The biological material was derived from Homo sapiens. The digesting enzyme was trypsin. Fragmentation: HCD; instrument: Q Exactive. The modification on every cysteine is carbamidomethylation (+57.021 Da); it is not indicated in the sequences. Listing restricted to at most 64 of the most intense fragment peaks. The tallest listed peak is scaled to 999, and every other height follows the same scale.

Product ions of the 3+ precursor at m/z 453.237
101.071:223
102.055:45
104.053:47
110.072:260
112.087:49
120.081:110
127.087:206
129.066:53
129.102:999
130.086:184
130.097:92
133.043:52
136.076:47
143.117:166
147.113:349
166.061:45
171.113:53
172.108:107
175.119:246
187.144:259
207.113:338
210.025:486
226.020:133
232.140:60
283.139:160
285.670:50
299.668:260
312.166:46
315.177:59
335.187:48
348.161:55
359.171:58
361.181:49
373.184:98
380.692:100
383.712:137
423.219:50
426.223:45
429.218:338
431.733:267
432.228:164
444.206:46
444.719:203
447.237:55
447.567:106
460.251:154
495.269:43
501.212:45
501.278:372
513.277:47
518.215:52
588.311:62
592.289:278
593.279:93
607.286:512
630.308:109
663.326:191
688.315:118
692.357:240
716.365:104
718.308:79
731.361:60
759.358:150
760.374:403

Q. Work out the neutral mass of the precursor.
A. Result 1356.689 Da; calc: (m/z − 1.00728) × 3.

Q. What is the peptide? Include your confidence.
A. RSEKPPAGSICR
Confidence in the match: 0.99

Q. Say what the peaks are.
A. imm. E at 102.055; imm. R-NH3 at 112.087; imm. C(cam) at 133.043; y(1) at 175.119; b(5)^2 at 299.668; b(3) at 373.184; y(7)^2 at 380.692; b(7)^2 at 383.712; y(8)^2 at 429.218; precursor-H2O^3 at 447.237; precursor-NH3^3 at 447.567; b(4) at 501.278; y(5) at 592.289; y(6) at 663.326; y(7) at 760.374

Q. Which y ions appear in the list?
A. y1, y5, y6, y7 and y8.

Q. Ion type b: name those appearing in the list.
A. b3, b4, b5 and b7.